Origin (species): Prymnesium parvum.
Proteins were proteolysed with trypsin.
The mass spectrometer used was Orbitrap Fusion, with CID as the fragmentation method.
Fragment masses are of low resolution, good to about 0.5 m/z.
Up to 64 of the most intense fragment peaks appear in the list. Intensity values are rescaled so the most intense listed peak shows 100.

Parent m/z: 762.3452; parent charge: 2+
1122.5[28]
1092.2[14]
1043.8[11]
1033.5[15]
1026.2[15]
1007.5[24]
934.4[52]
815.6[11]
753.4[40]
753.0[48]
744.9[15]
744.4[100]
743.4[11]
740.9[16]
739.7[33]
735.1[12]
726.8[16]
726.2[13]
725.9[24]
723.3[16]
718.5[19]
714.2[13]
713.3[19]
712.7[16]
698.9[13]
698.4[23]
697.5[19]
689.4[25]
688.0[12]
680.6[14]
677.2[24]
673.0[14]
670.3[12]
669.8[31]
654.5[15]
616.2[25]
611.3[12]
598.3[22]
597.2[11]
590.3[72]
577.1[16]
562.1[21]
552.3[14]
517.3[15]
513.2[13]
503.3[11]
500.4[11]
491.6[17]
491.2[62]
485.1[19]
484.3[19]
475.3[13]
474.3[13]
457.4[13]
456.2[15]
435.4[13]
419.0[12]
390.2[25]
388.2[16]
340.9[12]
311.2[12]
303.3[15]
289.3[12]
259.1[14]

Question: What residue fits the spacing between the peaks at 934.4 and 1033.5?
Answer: Between the peaks lies a gap of 99.1, matching valine (V), for which the residue mass is 99.1.

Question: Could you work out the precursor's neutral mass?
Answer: 1522.676 Da, obtained as 2 × (m/z − 1.00728).

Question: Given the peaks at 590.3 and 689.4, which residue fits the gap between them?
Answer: The spacing of 99.1 matches valine (V), whose residue mass is 99.1.

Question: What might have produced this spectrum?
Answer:
#1 LGC[+57.0215]ADSC[+57.0215]AVVTGASR (confidence 0.99)

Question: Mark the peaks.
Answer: {"y4": 390.2, "y5-NH3": 474.3, "y5": 491.2, "b5": 517.3, "y6": 590.3, "y7": 689.4, "y8-NH3": 743.4, "precursor-H2O^2": 753.0, "b9": 934.4, "y10": 1007.5, "b10": 1033.5, "y11": 1122.5}

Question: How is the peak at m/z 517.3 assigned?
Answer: The m/z 517.3 peak is b5, meaning the first 5 residues (LGCAD), charge 1+.

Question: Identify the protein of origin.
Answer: Uncharacterized protein (AB1Y20_008304, A0AB34IWP3), residues 10 to 24.